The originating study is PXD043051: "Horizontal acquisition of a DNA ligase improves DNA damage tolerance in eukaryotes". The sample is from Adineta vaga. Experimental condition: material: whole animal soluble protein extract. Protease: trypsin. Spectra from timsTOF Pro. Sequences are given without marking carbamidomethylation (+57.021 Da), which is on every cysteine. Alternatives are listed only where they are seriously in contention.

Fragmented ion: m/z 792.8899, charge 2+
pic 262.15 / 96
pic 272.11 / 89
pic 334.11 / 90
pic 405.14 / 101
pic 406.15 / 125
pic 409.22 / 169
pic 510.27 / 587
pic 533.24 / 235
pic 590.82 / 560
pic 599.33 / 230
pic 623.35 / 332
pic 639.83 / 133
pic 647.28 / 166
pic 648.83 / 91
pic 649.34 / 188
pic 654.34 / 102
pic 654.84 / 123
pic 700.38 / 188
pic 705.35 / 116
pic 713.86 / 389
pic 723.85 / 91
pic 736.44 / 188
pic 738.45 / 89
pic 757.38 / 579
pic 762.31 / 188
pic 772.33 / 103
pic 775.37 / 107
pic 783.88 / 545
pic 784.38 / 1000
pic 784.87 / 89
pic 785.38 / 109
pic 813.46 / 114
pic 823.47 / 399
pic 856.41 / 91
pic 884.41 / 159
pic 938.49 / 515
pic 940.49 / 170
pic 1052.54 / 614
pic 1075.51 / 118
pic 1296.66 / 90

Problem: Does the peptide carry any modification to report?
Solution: Yes - oxidation on M3.

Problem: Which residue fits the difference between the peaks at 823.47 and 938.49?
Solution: They sit 115.02 apart, and that matches aspartate (D) (residue mass 115.03).

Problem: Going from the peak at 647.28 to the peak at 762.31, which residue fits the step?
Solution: The observed gap, 115.03, agrees with the residue mass of aspartate (D), 115.03.

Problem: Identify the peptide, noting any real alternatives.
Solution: AAM[Oxidation]DKNDSLITAYR
Conf.: 99%
Other possibilities: none in contention

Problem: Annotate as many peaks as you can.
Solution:
272.11 b3-H2O
334.11 int AM[Oxidation]D
405.14 b4
409.22 y3
510.27 y4
533.24 b5
590.82 y10++
623.35 y5
639.83 y11-NH3++
647.28 b6
736.44 y6
757.38 y13++
762.31 b7
783.88 parent-H2O++
784.38 parent-NH3++
823.47 y7
938.49 y8
1052.54 y9
1075.51 b10

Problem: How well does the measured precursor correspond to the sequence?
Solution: By calculation the m/z is 792.8880, which means an error of +2.5 ppm.